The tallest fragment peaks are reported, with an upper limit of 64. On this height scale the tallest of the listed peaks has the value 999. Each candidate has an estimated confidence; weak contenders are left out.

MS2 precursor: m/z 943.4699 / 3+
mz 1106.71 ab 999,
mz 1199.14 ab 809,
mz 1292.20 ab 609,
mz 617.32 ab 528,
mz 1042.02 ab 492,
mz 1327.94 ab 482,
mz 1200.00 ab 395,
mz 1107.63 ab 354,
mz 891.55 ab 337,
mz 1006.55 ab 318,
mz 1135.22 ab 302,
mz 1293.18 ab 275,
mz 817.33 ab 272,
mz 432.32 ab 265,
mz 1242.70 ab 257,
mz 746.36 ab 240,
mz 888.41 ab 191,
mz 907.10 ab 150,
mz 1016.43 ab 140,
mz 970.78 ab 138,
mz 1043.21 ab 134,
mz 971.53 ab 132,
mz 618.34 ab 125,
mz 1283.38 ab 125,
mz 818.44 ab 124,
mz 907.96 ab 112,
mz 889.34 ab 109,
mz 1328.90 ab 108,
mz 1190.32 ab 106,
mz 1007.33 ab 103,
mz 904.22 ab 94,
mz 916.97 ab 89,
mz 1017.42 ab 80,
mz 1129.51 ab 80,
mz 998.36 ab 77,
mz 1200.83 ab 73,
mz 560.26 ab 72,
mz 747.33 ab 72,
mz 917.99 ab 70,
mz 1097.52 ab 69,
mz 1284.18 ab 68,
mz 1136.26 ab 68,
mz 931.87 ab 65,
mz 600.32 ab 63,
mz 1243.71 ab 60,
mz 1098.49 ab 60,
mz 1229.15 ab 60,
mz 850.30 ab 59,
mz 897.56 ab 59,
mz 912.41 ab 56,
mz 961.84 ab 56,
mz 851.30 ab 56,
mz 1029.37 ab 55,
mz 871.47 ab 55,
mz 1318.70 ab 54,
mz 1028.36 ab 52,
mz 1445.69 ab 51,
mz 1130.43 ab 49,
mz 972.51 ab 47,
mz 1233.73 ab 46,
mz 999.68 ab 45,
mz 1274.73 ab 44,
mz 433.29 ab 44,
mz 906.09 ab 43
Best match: AGVKPEDVDEVLMGC[Carbamidomethyl]VLQAAQ[Deamidated]GQSVAR
Confidence: 0.95
Formula: C118H198N34O42S2
Calculated mass: 2827.3844 Da
Precursor error: +1.2 ppm
Intensity explained: 70%
Measured neutral mass: 2827.388 Da
Labelled peaks:
mz 1106.71 ab 999 label b21++,
mz 1199.14 ab 809 label b23++,
mz 1292.20 ab 609 label b25++,
mz 617.32 ab 528 label y6+,
mz 1042.02 ab 492 label b20++,
mz 1327.94 ab 482 label b26++,
mz 1200.00 ab 395 label ?,
mz 1107.63 ab 354 label ?,
mz 891.55 ab 337 label ?,
mz 1006.55 ab 318 label b19++,
mz 1135.22 ab 302 label b22++,
mz 1293.18 ab 275 label ?,
mz 817.33 ab 272 label y8+,
mz 432.32 ab 265 label y4+,
mz 1242.70 ab 257 label b24++,
mz 746.36 ab 240 label y7+,
mz 888.41 ab 191 label y9+,
mz 907.10 ab 150 label b17++,
mz 1016.43 ab 140 label y10+,
mz 970.78 ab 138 label b18++,
mz 1043.21 ab 134 label ?,
mz 971.53 ab 132 label ?,
mz 618.34 ab 125 label y6+ M+1,
mz 1283.38 ab 125 label b25-H2O++,
mz 818.44 ab 124 label y8+ M+1,
mz 907.96 ab 112 label ?,
mz 889.34 ab 109 label y9+ M+1,
mz 1328.90 ab 108 label ?,
mz 1190.32 ab 106 label b23-H2O++,
mz 1007.33 ab 103 label ?,
mz 904.22 ab 94 label ?,
mz 916.97 ab 89 label ?,
mz 1017.42 ab 80 label y10+ M+1,
mz 1129.51 ab 80 label y11+,
mz 998.36 ab 77 label ?,
mz 1200.83 ab 73 label ?,
mz 560.26 ab 72 label y5+,
mz 747.33 ab 72 label y7+ M+1,
mz 917.99 ab 70 label ?,
mz 1097.52 ab 69 label b21-H2O++,
mz 1284.18 ab 68 label ?,
mz 1136.26 ab 68 label ?,
mz 931.87 ab 65 label ?,
mz 600.32 ab 63 label y6-NH3+,
mz 1243.71 ab 60 label ?,
mz 1098.49 ab 60 label ?,
mz 1229.15 ab 60 label ?,
mz 850.30 ab 59 label b16++,
mz 897.56 ab 59 label ?,
mz 912.41 ab 56 label ?,
mz 961.84 ab 56 label ?,
mz 851.30 ab 56 label ?,
mz 1029.37 ab 55 label ?,
mz 871.47 ab 55 label y9-NH3+,
mz 1318.70 ab 54 label b26-H2O++,
mz 1028.36 ab 52 label ?,
mz 1445.69 ab 51 label y14+,
mz 1130.43 ab 49 label y11+ M+1,
mz 972.51 ab 47 label ?,
mz 1233.73 ab 46 label b24-H2O++,
mz 999.68 ab 45 label ?,
mz 1274.73 ab 44 label ?,
mz 433.29 ab 44 label y4+ M+1,
mz 906.09 ab 43 label ?

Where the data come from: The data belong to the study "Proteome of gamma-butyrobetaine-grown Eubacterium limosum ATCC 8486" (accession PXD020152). Organism(s): Eubacterium limosum. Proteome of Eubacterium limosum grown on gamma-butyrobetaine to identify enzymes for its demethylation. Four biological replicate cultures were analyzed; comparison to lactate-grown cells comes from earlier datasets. The proteins were cleaved with trypsin. Instrument: Orbitrap Fusion. Fragment m/z values are accurate only to about 0.5.